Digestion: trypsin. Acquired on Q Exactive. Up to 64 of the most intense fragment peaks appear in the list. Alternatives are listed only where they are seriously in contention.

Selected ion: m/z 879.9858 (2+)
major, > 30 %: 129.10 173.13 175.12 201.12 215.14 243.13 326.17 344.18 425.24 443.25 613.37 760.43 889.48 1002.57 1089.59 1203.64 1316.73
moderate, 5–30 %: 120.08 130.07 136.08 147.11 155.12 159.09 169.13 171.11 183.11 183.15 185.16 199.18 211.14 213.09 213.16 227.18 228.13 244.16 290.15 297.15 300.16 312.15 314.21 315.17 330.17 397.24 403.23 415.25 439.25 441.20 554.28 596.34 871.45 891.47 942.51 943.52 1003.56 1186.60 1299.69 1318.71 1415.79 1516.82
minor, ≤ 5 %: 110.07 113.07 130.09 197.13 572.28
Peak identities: 175.12 [y1 +R], 290.15 [y2 +D], 403.23 [y3 +L], 613.37 [y5 +PL], 760.43 [y6 +F], 889.48 [y7 +E], 1002.57 [y8 +I], 1089.59 [y9 +S], 1203.64 [y10 +N], 1316.73 [y11 +I], 1415.79 [y12 +V], 1516.82 [y13 +T], 243.13 [b2 +IE], 344.18 [b3 +T], 443.25 [b4 +V], 596.34 [y5-17], 1186.60 [y10-17], 1299.69 [y11-17], 326.17 [b3-18], 425.24 [b4-18], 215.14 [a2], 415.25 [a4], 173.13 [TV-28 internal], 183.11 [TV-18 internal], 183.15 [PL-28 internal], 185.16 [VI-28 internal], 199.18 [LL-28 internal], 201.12 [TV internal], 211.14 [PL internal], 213.16 [VI internal], 227.18 [LL internal], 228.13 [IN internal], 297.15 [INS-18 internal], 312.15 [ETV-18 internal], 314.21 [TVI internal], 315.17 [INS internal], 330.17 [ETV internal], 439.25 [PLLD internal], 120.08 [F immonium]
Proposed peptide: IETVINSIEFPLLDR, almost certain
PTMs: none
Chemical formula: C80H131N19O25
Theoretical neutral mass: 1757.9564 Da
Mass error: +0.4 ppm
Explained intensity: 82%
Cleavages seen: 12 of 14
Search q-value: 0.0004
Protein match: NAD(P)H-quinone oxidoreductase subunit K, chloroplastic (ndhK, A0A0G2QY58)
Neutral mass: 1757.957 Da